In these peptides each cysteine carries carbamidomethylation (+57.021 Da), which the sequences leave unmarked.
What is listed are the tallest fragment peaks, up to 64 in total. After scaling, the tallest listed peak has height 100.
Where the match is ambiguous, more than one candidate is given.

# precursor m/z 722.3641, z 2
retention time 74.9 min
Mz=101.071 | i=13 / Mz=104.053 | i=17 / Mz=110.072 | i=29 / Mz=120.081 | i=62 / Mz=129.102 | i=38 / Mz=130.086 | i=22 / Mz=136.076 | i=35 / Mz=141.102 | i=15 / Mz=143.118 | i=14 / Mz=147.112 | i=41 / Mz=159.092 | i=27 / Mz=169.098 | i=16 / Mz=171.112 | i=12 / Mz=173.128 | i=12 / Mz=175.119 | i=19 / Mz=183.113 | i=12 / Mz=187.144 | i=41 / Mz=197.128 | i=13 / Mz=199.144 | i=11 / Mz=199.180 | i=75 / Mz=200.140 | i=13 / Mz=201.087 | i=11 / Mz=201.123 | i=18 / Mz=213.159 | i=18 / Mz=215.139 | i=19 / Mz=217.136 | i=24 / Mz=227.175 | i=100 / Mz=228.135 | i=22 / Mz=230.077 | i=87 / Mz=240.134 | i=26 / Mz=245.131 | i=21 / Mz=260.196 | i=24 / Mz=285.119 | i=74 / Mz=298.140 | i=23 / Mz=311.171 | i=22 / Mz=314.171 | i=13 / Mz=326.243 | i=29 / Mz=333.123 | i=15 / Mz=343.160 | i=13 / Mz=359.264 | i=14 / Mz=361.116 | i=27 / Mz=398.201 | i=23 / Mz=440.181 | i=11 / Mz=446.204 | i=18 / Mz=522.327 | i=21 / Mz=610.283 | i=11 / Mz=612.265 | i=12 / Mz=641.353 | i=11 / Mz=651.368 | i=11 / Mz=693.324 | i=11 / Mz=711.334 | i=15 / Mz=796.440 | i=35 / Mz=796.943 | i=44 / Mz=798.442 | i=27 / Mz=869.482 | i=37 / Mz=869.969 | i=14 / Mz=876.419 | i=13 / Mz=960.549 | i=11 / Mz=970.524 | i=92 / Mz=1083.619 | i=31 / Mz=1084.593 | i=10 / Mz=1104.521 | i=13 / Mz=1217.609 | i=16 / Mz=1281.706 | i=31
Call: GGDMLTAFEYVIK
Match probability: 99%
Next best: -
Mods: none | Molecular formula: C66H102N14O20S | Calculated mass: 1442.7116 Da | Matched intensity: 35% | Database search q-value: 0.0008 | Protein: Uncharacterized protein (PSYICH_LOCUS10087, A0A9P0GHP2) | Stretches of unproven order: G1-D3
Peak identities: 970.524: y8; 230.077: b3; 120.081: imm(F); 147.112: y1; 129.102: y1-H2O; 869.482: y7; 136.076: imm(Y); 798.442: y6; 361.116: b4; 260.196: y2; 130.086: y1-NH3; 522.327: y4; 104.053: imm(M); 333.123: a4; 359.264: y3; 651.368: y5; 440.181: FEY internal

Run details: Sample organism: Psylliodes chrysocephalus. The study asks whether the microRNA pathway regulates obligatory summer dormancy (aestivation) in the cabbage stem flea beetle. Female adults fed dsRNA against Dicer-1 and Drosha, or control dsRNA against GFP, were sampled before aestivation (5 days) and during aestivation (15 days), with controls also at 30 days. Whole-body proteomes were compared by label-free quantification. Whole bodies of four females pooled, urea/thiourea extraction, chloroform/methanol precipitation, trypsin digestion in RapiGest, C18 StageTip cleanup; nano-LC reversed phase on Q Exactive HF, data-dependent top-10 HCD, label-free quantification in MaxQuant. Sample conditions: material: whole body, adult females (pool of 4). The proteins were cleaved with trypsin. The experiment used HCD for fragmentation.